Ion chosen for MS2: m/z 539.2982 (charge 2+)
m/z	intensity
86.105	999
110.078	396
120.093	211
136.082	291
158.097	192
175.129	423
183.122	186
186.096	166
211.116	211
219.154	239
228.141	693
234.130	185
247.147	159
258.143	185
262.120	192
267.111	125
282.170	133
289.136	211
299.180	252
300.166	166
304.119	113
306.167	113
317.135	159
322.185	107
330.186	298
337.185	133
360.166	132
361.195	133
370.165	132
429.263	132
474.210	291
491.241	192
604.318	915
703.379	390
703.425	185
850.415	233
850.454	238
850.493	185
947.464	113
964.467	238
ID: INFVLNAMR
Certainty: firm
Also possible: none found
Chemical formula: C48H80N14O12S; Precursor mass error: +1.6 ppm; Bond coverage: 6 of 8
Fragment matches: {"y_2": 306.167, "y_4": 491.241, "y_5": 604.318, "y_6": 703.379, "y_7": 850.454, "y_8": 964.467, "b_2": 228.141, "y_1-NH3": 158.097, "y_2-NH3": 289.136, "y_3-NH3": 360.166, "y_4-NH3": 474.210, "y_8-NH3": 947.464}

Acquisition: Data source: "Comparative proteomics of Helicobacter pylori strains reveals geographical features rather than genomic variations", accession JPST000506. Recorded for this sample: organism: Helicobacter pylori. Digest: trypsin.